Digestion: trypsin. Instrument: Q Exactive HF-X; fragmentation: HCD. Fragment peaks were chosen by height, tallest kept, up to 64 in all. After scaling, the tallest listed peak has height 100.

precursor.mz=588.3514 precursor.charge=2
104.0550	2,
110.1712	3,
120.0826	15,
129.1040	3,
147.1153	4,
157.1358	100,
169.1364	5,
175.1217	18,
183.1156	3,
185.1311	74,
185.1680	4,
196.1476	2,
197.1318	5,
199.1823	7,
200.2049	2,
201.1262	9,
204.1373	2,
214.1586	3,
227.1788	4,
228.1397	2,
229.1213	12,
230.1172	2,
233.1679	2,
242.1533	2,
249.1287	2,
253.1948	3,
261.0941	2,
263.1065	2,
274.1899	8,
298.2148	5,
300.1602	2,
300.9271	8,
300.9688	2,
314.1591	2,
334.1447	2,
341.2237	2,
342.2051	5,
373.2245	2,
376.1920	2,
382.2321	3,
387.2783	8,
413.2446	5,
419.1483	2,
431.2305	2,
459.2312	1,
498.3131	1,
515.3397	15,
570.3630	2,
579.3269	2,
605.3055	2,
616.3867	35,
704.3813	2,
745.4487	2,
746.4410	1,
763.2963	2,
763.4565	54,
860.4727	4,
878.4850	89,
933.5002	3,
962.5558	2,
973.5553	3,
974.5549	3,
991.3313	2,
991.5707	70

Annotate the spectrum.
120.0826  imm. F
157.1358  a(2)+
175.1217  y(1)+
185.1311  b(2)+
199.1823  internal LL-CO
201.1262  internal LD-CO
214.1586  internal QL-CO
227.1788  internal LL
229.1213  internal LD
230.1172  internal TQ
242.1533  internal QL
249.1287  internal FT
263.1065  internal DF
274.1899  y(2)+
298.2148  b(3)+
341.2237  internal QLV
342.2051  internal LLD
373.2245  y(6)-H2O++
376.1920  internal LDF
382.2321  y(6)++
387.2783  y(3)+
413.2446  b(4)+
431.2305  y(7)-NH3++
498.3131  y(4)-NH3+
515.3397  y(4)+
616.3867  y(5)+
745.4487  y(6)-H2O+
763.4565  y(6)+
860.4727  y(7)-H2O+
878.4850  y(7)+
973.5553  y(8)-H2O+
974.5549  y(8)-H2O+ iso1
991.5707  y(8)+

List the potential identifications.
ALLDFTQLVR
Probability: 0.99

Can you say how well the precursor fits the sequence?
Calculation gives m/z 588.3428, hence an error of +14.7 ppm.